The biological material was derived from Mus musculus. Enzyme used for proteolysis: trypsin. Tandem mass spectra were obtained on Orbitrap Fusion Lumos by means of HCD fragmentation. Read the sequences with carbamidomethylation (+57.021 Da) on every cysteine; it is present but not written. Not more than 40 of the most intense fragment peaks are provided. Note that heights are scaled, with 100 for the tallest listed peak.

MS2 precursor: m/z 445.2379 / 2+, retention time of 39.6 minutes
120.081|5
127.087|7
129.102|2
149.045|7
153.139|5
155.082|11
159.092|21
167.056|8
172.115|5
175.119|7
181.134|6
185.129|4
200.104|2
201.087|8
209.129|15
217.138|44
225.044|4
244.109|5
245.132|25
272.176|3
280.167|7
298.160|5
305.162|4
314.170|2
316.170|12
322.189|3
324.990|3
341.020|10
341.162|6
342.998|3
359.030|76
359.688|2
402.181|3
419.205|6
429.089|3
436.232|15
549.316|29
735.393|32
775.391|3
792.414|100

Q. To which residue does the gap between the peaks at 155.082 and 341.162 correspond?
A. Observed difference: 186.080. Matching residue: tryptophan (W). Residue mass: 186.079.

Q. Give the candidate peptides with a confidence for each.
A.
1. PGWINFR | near certain

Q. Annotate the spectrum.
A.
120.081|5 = imm. F
127.087|7 = a2+
129.102|2 = none
149.045|7 = none
153.139|5 = none
155.082|11 = b2+
159.092|21 = imm. W
167.056|8 = none
172.115|5 = none
175.119|7 = y1+
181.134|6 = none
185.129|4 = none
200.104|2 = none
201.087|8 = none
209.129|15 = none
217.138|44 = none
225.044|4 = none
244.109|5 = int(GW)
245.132|25 = none
272.176|3 = none
280.167|7 = none
298.160|5 = none
305.162|4 = y2-NH3+
314.170|2 = none
316.170|12 = none
322.189|3 = y2+
324.990|3 = none
341.020|10 = none
341.162|6 = b3+
342.998|3 = none
359.030|76 = none
359.688|2 = y5-NH3++
402.181|3 = none
419.205|6 = y3-NH3+
429.089|3 = none
436.232|15 = y3+
549.316|29 = y4+
735.393|32 = y5+
775.391|3 = y6-NH3+
792.414|100 = y6+